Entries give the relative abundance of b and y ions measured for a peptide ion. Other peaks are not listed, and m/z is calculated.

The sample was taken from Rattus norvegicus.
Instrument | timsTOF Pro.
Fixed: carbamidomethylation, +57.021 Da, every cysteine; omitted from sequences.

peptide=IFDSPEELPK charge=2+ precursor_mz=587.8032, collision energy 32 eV
244.166 100 y2
357.250 85 y3
376.187 69 b3
486.292 74 y4
615.335 73 y5
712.388 83 y6
799.420 75 y7
818.357 66 b7
914.447 62 y8
1061.515 55 y9

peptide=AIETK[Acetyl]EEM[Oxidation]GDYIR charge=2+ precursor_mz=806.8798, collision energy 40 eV
288.203 86 y2
314.171 88 b3
415.219 73 b4
451.266 51 y3
566.293 94 y4
585.324 77 b5
623.315 63 y5
714.367 44 b6
770.350 34 y6
843.409 55 b7
899.393 52 y7
990.445 49 b8
1028.435 100 y8
1162.493 25 b10
1198.541 47 y9
1299.589 72 y10
1428.631 16 y11

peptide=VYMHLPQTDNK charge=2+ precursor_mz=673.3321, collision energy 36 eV
376.183 73 y3
477.230 53 y4
531.238 91 b4
605.289 41 y5
644.323 36 b5
702.342 72 y6
815.426 73 y7
952.485 100 y8
1085.508 30 b9

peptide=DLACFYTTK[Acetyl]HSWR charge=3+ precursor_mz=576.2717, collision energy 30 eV
229.118 100 b2
300.155 37 b3
361.198 40 y2
448.230 25 y3
460.186 38 b4
479.249 61 y7^2+
560.780 35 y8^2+
585.289 85 y4
634.315 92 y9^2+
714.330 74 y10^2+
749.848 76 y11^2+
755.395 41 y5
856.442 25 y6
957.490 46 y7
1120.553 38 y8
1267.622 26 y9
1279.578 11 b10

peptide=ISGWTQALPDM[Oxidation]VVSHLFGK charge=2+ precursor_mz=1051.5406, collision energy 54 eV
351.203 60 y3
444.224 44 b4
464.287 60 y4
545.272 33 b5
601.346 34 y5
673.330 40 b6
688.378 62 y6
744.367 100 b7
787.446 53 y7
857.452 5 b8
886.515 27 y8
954.504 16 b9
1033.550 25 y9
1069.531 23 b10
1148.577 35 y10
1245.630 25 y11
1358.714 29 y12
1429.751 36 y13
1557.809 11 y14
1658.857 39 y15

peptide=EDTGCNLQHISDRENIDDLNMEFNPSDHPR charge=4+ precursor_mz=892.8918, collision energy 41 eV
354.675 97 y6^2+
409.231 48 y3
411.696 65 y7^2+
485.230 100 y8^2+
611.290 66 y5
672.294 90 y11^2+
708.342 74 y6
790.304 18 b7
822.385 40 y7
941.921 62 b16^2+
969.454 30 y8
999.435 75 b17^2+
1055.421 84 b9
1056.948 78 b18^2+
1098.496 23 y9
1113.490 72 b19^2+
1170.511 71 b20^2+
1229.537 52 y10
1236.032 49 b21^2+
1300.553 50 b22^2+
1374.087 60 b23^2+
1431.109 35 b24^2+

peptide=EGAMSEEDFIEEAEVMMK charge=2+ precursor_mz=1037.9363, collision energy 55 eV
258.108 92 b3
389.149 75 b4
409.194 56 y3
508.262 23 y4
605.224 96 b6
637.305 46 y5
837.384 68 y7
966.427 100 y8
1109.446 18 b10

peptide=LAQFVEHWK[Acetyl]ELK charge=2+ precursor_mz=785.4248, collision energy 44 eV
260.197 42 y2
313.187 41 b3
389.239 27 y3
460.255 43 b4
559.324 24 b5
559.345 16 y4
745.424 19 y5
825.425 22 b7
882.483 100 y6
1011.505 31 b8
1011.526 28 y7
1110.594 25 y8
1257.663 25 y9
1310.653 27 b10
1423.737 5 b11

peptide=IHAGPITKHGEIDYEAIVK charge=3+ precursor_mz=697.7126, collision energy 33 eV
251.150 26 b2
322.187 100 b3
379.209 60 b4
559.345 22 y5
571.309 8 b11^2+
589.346 43 b6
722.408 39 y6
818.488 93 b8
831.418 66 b15^2+
837.435 46 y7
856.965 41 y15^2+
866.936 77 b16^2+
885.475 60 y16^2+
920.994 75 y17^2+
923.478 69 b17^2+
973.013 66 b18^2+
1136.583 47 y10
1273.642 20 y11